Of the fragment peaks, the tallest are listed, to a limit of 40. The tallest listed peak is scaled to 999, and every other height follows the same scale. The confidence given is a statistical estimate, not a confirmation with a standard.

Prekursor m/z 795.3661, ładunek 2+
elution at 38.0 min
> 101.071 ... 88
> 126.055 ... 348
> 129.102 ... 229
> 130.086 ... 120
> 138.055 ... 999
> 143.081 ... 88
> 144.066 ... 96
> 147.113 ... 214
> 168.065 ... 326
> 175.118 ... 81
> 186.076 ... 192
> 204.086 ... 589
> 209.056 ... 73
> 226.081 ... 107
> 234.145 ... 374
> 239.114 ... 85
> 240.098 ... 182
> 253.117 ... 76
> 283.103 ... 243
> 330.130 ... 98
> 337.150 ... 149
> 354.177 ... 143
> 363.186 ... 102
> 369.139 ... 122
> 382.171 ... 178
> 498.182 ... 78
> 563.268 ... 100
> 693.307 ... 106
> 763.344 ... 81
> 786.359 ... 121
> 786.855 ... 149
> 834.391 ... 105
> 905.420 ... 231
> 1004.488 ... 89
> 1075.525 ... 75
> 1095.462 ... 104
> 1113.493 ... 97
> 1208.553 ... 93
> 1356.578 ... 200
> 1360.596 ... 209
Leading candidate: QQEEAVAAAEAESEK
Confidence: almost certain
Modified residues: none | Chemical formula: C64H104N18O29 | Theoretical neutral mass: 1588.7217 Da | Precursor mass error: -2.5 ppm | Explained intensity: 34% | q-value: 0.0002 | Species: Drosophila melanogaster | Observed mass: 1588.718 Da
Fragment matches:
ion	m/z
y1	147.113
y3	363.186
y5	563.268
y7	763.344
y7++	382.171
y8	834.391
y9	905.420
y10	1004.488
y11	1075.525
y1-H2O	129.102
y1-NH3	130.086
b2-H2O	239.114
b2-NH3	240.098
b3-NH3	369.139
b4-NH3	498.182
a1	101.071
prec-H2O++	786.359
prec-NH3++	786.855
EEA internal	330.130

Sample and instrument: The sample originates from Drosophila melanogaster. The peptides result from digestion with trypsin. Acquisition: HCD on Q Exactive.